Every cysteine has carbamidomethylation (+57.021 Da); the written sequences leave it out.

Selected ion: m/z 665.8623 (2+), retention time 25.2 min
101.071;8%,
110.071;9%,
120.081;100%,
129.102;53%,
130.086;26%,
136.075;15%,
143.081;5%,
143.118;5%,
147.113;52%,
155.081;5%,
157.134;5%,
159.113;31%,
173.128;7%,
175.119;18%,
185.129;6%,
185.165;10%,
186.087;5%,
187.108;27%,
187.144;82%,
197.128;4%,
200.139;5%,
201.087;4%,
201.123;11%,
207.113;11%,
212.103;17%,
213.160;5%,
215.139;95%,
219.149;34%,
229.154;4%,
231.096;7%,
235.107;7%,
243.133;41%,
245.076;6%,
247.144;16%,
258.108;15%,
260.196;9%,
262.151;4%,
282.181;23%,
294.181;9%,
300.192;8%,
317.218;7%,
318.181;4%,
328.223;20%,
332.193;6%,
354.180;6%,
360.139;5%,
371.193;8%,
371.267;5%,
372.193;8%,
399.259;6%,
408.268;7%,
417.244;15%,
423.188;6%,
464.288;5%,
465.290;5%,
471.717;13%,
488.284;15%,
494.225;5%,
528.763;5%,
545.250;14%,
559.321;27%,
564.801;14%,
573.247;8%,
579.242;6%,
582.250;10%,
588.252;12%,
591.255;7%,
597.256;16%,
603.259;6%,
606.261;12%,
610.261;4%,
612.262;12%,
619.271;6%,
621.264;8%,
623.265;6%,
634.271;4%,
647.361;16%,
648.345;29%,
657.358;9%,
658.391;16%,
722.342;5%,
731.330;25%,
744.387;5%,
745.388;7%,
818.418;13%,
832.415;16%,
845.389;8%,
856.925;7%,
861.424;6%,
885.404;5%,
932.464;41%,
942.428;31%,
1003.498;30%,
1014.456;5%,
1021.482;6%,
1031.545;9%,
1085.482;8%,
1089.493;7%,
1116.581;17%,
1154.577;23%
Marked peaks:
mz,ion
147.113,y1 +K
417.244,y4 +GNV
488.284,y5 +A
559.321,y6 +A
658.391,y7 +V
818.418,y8 +C
932.464,y9 +N
1003.498,y10 +A
1116.581,y11 +L
215.139,b2 +TL
328.223,b3 +L
399.259,b4 +A
129.102,y1-H2O
130.086,y1-NH3
229.154,y2-NH3
197.128,b2-H2O
187.144,a2
371.267,a4
Peptide matches:
  TLLANCVAAGNVK	99%
Monoisotopic mass: 1329.7075 Da
Precursor error: +1.9 ppm
Explained intensity: 35%
Bonds covered: 9 of 12
Residues the ladder does not order: T1-L2, G10-V12

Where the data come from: The sample was obtained from Arabidopsis thaliana. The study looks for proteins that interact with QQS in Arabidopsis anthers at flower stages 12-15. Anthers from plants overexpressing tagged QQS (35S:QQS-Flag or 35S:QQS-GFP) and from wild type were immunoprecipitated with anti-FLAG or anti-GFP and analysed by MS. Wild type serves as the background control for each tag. Recorded for this sample: material: anthers; time: flower stage 12-15; genotype: wild type; extract: anti-FLAG immunoprecipitation. Digestion enzyme: trypsin. Instrument = LTQ; fragmentation = HCD.